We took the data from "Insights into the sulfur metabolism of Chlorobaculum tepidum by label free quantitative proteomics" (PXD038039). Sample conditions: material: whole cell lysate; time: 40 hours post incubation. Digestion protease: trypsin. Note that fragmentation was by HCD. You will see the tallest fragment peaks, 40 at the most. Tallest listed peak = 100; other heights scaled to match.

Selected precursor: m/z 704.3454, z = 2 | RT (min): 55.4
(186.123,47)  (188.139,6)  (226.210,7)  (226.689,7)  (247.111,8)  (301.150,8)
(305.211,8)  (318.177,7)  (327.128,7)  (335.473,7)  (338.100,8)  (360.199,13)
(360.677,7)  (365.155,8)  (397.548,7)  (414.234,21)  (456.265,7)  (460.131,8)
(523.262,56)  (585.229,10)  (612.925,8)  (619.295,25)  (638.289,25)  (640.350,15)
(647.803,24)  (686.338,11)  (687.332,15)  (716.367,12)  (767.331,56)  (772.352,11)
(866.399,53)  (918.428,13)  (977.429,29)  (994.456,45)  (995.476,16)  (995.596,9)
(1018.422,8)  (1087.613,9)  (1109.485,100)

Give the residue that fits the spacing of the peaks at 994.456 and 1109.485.
The observed gap, 115.029, agrees with the residue mass of aspartate (D), 115.027.

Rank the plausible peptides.
1. IGKDQVEDYANR | 99%

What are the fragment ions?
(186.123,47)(internal GK)  (188.139,6)(?)  (226.210,7)(?)  (226.689,7)(?)  (247.111,8)(?)  (301.150,8)(internal GKD)
(305.211,8)(?)  (318.177,7)(?)  (327.128,7)(?)  (335.473,7)(?)  (338.100,8)(?)  (360.199,13)(y3)
(360.677,7)(?)  (365.155,8)(?)  (397.548,7)(?)  (414.234,21)(b4)  (456.265,7)(?)  (460.131,8)(?)
(523.262,56)(y4)  (585.229,10)(?)  (612.925,8)(?)  (619.295,25)(y10++)  (638.289,25)(y5)  (640.350,15)(?)
(647.803,24)(y11++)  (686.338,11)(?)  (687.332,15)(?)  (716.367,12)(?)  (767.331,56)(y6)  (772.352,11)(?)
(866.399,53)(y7)  (918.428,13)(?)  (977.429,29)(y8-NH3)  (994.456,45)(y8)  (995.476,16)(?)  (995.596,9)(?)
(1018.422,8)(?)  (1087.613,9)(?)  (1109.485,100)(y9)